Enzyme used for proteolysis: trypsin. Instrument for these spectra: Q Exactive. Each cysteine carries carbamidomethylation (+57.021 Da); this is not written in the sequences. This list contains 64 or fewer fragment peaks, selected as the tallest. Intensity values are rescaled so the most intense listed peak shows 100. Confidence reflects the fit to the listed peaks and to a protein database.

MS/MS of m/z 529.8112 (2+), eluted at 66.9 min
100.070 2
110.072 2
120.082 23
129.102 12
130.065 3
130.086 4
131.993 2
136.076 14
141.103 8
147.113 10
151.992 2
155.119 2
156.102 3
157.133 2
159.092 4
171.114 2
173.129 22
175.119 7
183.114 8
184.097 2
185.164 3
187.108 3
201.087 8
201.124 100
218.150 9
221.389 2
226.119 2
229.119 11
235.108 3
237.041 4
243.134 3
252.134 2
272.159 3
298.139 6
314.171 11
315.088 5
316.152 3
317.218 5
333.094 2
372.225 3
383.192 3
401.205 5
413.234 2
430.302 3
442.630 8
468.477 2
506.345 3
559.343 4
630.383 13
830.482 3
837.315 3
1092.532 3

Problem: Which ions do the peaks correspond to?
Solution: 129.102 [y1-H2O] | 130.086 [y1-NH3] | 147.113 [y1] | 171.114 [internal VA] | 201.087 [internal AE] | 201.124 [a2] | 218.150 [y2] | 229.119 [b2] | 243.134 [internal EL] | 272.159 [internal SLA] | 298.139 [b3-H2O] | 314.171 [internal LAE] | 316.152 [b3] | 317.218 [y3] | 401.205 [internal SLAE] | 430.302 [y4] | 559.343 [y5] | 630.383 [y6]

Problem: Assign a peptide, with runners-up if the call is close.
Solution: DLSLAELVAK
Certainty: very high, 99%
Close rivals: none in contention